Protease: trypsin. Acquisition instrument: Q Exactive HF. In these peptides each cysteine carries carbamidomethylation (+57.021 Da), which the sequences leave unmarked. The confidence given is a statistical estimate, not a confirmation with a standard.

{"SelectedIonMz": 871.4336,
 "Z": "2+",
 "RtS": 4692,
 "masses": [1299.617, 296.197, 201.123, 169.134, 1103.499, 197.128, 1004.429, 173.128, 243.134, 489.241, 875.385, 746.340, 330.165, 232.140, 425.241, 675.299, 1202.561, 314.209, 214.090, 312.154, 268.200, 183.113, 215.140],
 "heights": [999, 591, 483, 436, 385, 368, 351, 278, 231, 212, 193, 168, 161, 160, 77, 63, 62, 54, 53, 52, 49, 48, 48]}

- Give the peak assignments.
  232.140 y2 +GR, 489.241 y4 +QE, 675.299 y6 +AD, 746.340 y7 +A, 875.385 y8 +E, 1004.429 y9 +E, 1103.499 y10 +V, 1202.561 y11 +V, 1299.617 y12 +P, 201.123 b2 +LS, 314.209 b3 +L, 183.113 b2-H2O, 296.197 b3-H2O, 425.241 b4-H2O, 173.128 a2, 169.134 internal PV-CO, 197.128 internal PV, 215.140 internal LE-CO, 243.134 internal LE, 312.154 internal SLE-H2O, 330.165 internal SLE

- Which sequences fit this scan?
    LSLEPVVEEAADQEGR | very high

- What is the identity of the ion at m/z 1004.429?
  mz=1004.429; ion=y9; description=the last 9 residues (EEAADQEGR), charge 1+